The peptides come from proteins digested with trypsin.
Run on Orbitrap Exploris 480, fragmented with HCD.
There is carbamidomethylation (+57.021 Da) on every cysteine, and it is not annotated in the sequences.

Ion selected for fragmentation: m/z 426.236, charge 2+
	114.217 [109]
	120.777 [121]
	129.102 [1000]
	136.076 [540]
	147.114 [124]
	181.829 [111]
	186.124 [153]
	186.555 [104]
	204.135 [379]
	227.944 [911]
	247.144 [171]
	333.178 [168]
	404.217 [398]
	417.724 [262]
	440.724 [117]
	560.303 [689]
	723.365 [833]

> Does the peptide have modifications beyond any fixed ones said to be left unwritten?
Modifications to report: none.

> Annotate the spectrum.
mz,ion
147.11,y1
204.14,y2
333.18,y3
404.22,y4
560.30,y6
723.37,y7
129.10,y1-18
186.12,y2-18
417.72,parent-17(2+)
136.08,immonium Y

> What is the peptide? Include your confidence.
KYGVAEGK (high, 99%)

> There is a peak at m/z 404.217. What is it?
At m/z 404.217: y4, corresponding to the last 4 residues (AEGK), charge 1+.